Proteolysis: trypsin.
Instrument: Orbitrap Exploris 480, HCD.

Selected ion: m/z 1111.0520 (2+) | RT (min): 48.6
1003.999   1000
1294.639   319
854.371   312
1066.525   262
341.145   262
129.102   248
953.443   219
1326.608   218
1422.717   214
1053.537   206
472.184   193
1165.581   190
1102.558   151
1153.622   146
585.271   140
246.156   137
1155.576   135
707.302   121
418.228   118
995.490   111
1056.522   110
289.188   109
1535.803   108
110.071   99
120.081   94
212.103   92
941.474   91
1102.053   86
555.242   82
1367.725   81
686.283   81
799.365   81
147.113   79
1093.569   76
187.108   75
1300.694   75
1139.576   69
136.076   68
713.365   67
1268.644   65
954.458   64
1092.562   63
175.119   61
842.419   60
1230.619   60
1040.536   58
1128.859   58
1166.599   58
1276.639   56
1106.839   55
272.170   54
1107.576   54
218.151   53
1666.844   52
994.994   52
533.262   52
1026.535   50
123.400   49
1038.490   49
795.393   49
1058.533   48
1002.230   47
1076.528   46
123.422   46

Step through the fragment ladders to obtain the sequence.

Charge 2+ and m/z 1111.0520 put the neutral mass of the precursor at 2220.089 Da.

y series, read from the C-terminus, beginning at water plus a proton (19.018):
y1 147.113: +128.095 = K
y2 218.151: +71.038 = A
y3 289.188: +71.037 = A
y4 418.228: +129.040 = E
y5 533.262: +115.034 = D
y(n) 707.302: +174.040 = a gap that may be A + C (this step gives no order)
y(n) 854.371: +147.069 = F
y(n) 953.443: +99.072 = V
y(n) 1066.525: +113.082 = L/I
y(n) 1165.581: +99.056 = V
y(n) 1294.639: +129.058 = E
y(n) 1422.717: +128.078 = K
y(n) 1535.803: +113.086 = L/I
y(n) 1666.844: +131.041 = M
From the last y ion to the whole peptide (MH+): 554.25 = a gap (residues unknown)

b ions: N-terminus first, starting mass one proton (1.007):
b(n) 555.242: +554.235 = a gap (residues unknown)
b(n) 686.283: +131.041 = M
b(n) 799.365: +113.082 = L/I
b(n) 1155.576: +356.211 = a gap (residues unknown)
b(n) 1268.644: +113.068 = L/I
b(n) 1367.725: +99.081 = V

Reading, N- to C-terminus: <554.235>MLKEVLVF<174.040>DEAAK (unresolved stretches are given as masses). Mass does not tell L from I, so L stands for either.

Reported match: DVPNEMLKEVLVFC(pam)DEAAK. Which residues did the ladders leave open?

DVPNE accounts for the 554.235 gap (calc. 554.234).
C(pam) accounts for the 174.040 gap (calc. 174.046).
Peptide mass: 2220.081 Da (calculated).

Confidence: 0.90
Ion assignments: {"y17^2+": 1003.999, "y11": 1294.639, "y7": 854.371, "y9": 1066.525, "int. PNE": 341.145, "y1-H2O": 129.102, "y8": 953.443, "y12": 1422.717, "y18^2+": 1053.537, "int. PNEM": 472.184, "y10": 1165.581, "p-H2O^2+ M+1": 1102.558, "int. PNEML": 585.271, "b10": 1155.576, "y6": 707.302, "y4": 418.228, "y17-NH3^2+": 995.490, "y3": 289.188, "y13": 1535.803, "imm. F": 120.081, "int. PN": 212.103, "p-H2O^2+": 1102.053, "b5": 555.242, "b12": 1367.725, "b6": 686.283, "b7": 799.365, "y1": 147.113, "a2": 187.108, "int. PNEMLK": 713.365, "b11": 1268.644, "y11-H2O": 1276.639, "y2": 218.151, "y14": 1666.844, "y17-H2O^2+": 994.994, "y5": 533.262, "b9-H2O": 1038.490}